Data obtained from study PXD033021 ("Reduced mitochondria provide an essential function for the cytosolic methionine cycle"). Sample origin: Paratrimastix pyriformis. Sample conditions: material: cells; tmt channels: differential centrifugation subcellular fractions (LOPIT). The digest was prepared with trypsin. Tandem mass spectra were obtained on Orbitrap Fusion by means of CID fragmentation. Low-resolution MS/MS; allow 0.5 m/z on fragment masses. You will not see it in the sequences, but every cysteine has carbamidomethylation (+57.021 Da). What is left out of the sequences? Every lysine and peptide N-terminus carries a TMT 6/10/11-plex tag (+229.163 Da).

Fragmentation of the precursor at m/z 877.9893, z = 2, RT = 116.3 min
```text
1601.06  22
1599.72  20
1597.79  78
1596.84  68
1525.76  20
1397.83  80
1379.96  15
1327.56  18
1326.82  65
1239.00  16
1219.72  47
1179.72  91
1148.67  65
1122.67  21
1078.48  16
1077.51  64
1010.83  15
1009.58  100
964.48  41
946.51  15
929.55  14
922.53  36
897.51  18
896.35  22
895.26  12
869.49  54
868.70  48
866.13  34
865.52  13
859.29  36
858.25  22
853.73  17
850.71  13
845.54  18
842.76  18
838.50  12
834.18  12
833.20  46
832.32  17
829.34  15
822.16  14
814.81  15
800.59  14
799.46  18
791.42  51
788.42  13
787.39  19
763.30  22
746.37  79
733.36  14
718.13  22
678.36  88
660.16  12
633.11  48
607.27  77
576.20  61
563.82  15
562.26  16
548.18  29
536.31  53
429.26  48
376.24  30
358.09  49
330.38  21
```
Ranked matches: {"QAFGLSMIAACK": "high, 99%"}
Modifications: only the fixed ones; Chemical formula: C72[13C]8H133N17[15N]2O20S2; Theoretical neutral mass: 1753.9625 Da; Intensity explained: 63%; Bonds covered: 11 of 11; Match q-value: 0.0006; Observed mass: 1753.964 Da; Cleavage: one end was not made by the enzyme
Annotation:
- 376.24: y1 +K
- 536.31: y2 +C
- 607.27: y3 +A
- 678.36: y4 +A
- 791.42: y5 +I
- 922.53: y6 +M
- 1009.58: y7 +S
- 1122.67: y8 +L
- 1179.72: y9 +G
- 1326.82: y10 +F
- 1397.83: y11 +A
- 358.09: b1 +Q
- 429.26: b2 +A
- 576.20: b3 +F
- 633.11: b4 +G
- 746.37: b5 +L
- 833.20: b6 +S
- 964.48: b7 +M
- 1077.51: b8 +I
- 1148.67: b9 +A
- 1219.72: b10 +A
- 946.51: b7-H2O
- 330.38: a1
- 548.18: a3
- 868.70: prec-H2O^2
- 834.18: b6 isotope
- 1078.48: b8 isotope